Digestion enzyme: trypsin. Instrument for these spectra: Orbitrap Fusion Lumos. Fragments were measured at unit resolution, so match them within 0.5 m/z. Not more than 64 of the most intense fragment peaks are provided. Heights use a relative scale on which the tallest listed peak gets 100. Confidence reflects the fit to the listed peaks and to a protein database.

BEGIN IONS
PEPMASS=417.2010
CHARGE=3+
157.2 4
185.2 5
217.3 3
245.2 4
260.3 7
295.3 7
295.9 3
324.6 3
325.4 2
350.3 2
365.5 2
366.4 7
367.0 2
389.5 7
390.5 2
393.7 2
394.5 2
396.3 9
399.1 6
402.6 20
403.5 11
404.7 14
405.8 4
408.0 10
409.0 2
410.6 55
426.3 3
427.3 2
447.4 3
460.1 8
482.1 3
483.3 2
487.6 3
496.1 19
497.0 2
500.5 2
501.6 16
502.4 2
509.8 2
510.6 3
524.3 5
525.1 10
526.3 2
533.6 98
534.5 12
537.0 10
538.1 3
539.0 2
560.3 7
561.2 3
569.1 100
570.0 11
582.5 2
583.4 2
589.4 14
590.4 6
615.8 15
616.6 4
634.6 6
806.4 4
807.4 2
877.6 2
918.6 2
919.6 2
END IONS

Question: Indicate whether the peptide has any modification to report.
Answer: Modified: yes (oxidation on M3).

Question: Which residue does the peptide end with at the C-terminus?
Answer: K, lysine.

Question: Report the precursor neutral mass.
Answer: 1248.581 Da [(m/z − 1.00728) × 3].

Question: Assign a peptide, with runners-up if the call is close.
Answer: LAM(ox)DYNHEIK
Est. probability: 99%
Alternative assignments: none

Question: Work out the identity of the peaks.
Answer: 157.2 a2 | 185.2 b2 | 260.3 y2 | 402.6 y6^2 | 447.4 b4 | 460.1 y7^2 | 496.1 b8^2 | 526.3 y4 | 533.6 y8^2 | 569.1 y9^2